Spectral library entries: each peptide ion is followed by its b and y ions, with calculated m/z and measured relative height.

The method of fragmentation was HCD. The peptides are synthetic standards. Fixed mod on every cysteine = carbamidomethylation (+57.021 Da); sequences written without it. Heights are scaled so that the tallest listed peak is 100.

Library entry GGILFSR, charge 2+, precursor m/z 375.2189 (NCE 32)
[115.050,3.0] "b2"
[175.119,23.0] "y1"
[228.134,20.0] "b3"
[261.655,1.0] "y4++"
[262.151,18.0] "y2"
[409.219,80.0] "y3"
[522.303,100.0] "y4"
[635.388,4.0] "y5"

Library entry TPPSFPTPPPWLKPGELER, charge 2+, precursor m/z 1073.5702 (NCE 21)
[175.119,21.5] "y1"
[199.108,15.2] "b2"
[417.246,10.1] "y3"
[530.261,59.5] "b5"
[700.362,45.6] "y6"
[709.893,12.7] "y12++"
[728.361,51.9] "b7"
[808.943,40.5] "y14++"
[828.457,15.2] "y7"
[882.478,17.7] "y15++"
[974.520,100.0] "y17++"
[1023.046,48.1] "y18++"
[1321.726,8.9] "y11"
[1418.779,41.8] "y12"
[1446.778,17.7] "b13"
[1519.827,10.1] "y13"
[1616.880,77.2] "y14"

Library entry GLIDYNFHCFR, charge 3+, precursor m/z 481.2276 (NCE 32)
[171.113,32.0] "b2"
[175.119,20.0] "y1"
[310.142,20.0] "y4++"
[322.187,25.0] "y2"
[383.676,20.0] "y5++"
[440.698,35.0] "y6++"
[482.218,73.0] "y3"
[522.229,62.0] "y7++"
[579.743,84.0] "y8++"
[619.277,100.0] "y4"
[636.285,23.0] "y9++"
[766.345,66.0] "y5"
[880.388,63.0] "y6"
[1043.452,24.0] "y7"
[1158.479,22.0] "y8"

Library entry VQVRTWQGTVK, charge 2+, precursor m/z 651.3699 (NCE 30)
[147.113,100.0] "y1"
[228.134,48.0] "b2"
[246.181,60.0] "y2"
[327.203,5.0] "b3"
[347.229,13.0] "y3"
[404.250,39.0] "y4"
[449.748,20.0] "b7++"
[478.259,21.0] "b8++"
[483.304,12.0] "b4"
[528.783,24.0] "b9++"
[532.309,5.0] "y5"
[537.806,4.0] "y9++"
[578.317,4.0] "b10++"
[584.352,10.0] "b5"
[601.836,24.0] "y10++"
[718.388,13.0] "y6"
[770.431,29.0] "b6"
[819.436,15.0] "y7"
[898.489,54.0] "b7"
[955.511,38.0] "b8"
[975.537,8.0] "y8"
[1056.558,95.0] "b9"
[1074.605,22.0] "y9"
[1155.627,90.0] "b10"